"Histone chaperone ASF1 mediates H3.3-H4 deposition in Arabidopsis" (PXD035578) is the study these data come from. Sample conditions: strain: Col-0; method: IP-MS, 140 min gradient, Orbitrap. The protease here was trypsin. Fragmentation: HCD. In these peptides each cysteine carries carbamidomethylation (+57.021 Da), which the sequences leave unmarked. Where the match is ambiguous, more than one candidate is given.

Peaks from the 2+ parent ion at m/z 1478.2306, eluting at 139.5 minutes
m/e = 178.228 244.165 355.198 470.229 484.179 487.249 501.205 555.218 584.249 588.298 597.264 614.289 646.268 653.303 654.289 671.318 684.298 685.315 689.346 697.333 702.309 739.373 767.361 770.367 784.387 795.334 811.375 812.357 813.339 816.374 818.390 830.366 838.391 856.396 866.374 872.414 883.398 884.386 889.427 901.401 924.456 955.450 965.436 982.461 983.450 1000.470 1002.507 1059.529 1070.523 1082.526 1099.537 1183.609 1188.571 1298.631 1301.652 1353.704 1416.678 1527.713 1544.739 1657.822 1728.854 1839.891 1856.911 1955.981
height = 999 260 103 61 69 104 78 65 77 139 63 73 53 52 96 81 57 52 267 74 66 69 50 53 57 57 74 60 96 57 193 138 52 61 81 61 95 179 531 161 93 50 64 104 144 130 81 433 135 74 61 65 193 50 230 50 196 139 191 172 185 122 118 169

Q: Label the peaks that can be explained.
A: 244.165 = y2+; 355.198 = y3-H2O+; 470.229 = y4-NH3+; 487.249 = y4+; 588.298 = y5+; 684.298 = b8-H2O+; 689.346 = y6+; 702.309 = b8+; 812.357 = b9-H2O+; 813.339 = b9-NH3+; 818.390 = y7+; 830.366 = b9+; 883.398 = b10-H2O+; 889.427 = y8+; 901.401 = b10+; 982.461 = b11-H2O+; 983.450 = b11-NH3+; 1000.470 = b11+; 1002.507 = y9+; 1059.529 = y10+; 1099.537 = b12+; 1188.571 = y11+; 1298.631 = b14+; 1301.652 = y12+; 1416.678 = y13+; 1527.713 = y14-NH3+; 1544.739 = y14+; 1657.822 = y15+; 1728.854 = y16+; 1839.891 = y17-NH3+; 1856.911 = y17+; 1955.981 = y18+

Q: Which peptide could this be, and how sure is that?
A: SEIGGSGNQAVVQAIQDLEGIAETTNEPK, probability 99%

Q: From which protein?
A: T1N15.25 (Q9LP61), residues 531 to 559; the same sequence is also encoded elsewhere (other genes: 4).

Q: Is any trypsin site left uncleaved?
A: Missed sites: 0.